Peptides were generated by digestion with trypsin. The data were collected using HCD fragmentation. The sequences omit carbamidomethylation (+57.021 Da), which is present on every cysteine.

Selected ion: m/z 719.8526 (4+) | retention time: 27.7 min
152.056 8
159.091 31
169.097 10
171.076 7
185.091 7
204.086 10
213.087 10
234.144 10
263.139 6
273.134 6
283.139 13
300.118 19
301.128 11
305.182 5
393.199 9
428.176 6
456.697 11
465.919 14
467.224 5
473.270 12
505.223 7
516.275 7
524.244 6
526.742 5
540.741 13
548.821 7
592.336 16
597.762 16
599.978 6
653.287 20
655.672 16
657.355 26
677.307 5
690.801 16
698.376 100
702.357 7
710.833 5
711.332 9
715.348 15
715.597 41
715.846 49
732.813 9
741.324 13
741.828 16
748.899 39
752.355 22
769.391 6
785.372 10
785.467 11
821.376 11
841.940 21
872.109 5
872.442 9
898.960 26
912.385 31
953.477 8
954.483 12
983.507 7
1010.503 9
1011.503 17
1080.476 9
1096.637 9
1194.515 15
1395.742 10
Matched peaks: W immonium at 159.091; PA internal at 169.097; SP internal at 185.091; PD internal at 213.087; y_2 at 234.144; NW-CO internal at 273.134; PAN internal at 283.139; PDS internal at 300.118; NW internal at 301.128; y_3 at 305.182; b_8²⁺ at 456.697; y_14³⁺ at 465.919; b_4 at 467.224; y_5 at 473.270; b_9²⁺ at 505.223; b_5 at 524.244; b_10²⁺ at 540.741; y_11²⁺ at 548.821; y_12²⁺ at 592.336; b_11²⁺ at 597.762; b_6 at 653.287; y_19³⁺ at 655.672; y_7 at 657.355; b_12²⁺ at 690.801; y_14²⁺ at 698.376; parent-H2O⁴⁺ at 715.348; parent-NH3⁴⁺ at 715.597; parent-NH3⁴⁺ M+1 at 715.846; b_13-NH3²⁺ at 732.813; b_13²⁺ at 741.324; b_13²⁺ M+1 at 741.828; y_15²⁺ at 748.899; b_7 at 752.355; y_16²⁺ at 841.940; y_17²⁺ at 898.960; b_8 at 912.385; b_10 at 1080.476; y_11 at 1096.637; b_11 at 1194.515; y_14 at 1395.742
Interpretation: VETHGEVCPANWTPDSPTIKPSPAASK [0.99]
Mods: only the fixed ones
Molecular formula: C125H194N34O42S
Calculated monoisotopic mass: 2875.3811 Da
Mass error: +0.1 ppm
Bonds covered: 16 of 26
Neutral mass: 2875.381 Da
Peptide ends: one end was not made by the enzyme
Order not shown by the fragments: V1-H4, P14-D15, P17-K20, P21-S22, P23-A24, S26-K27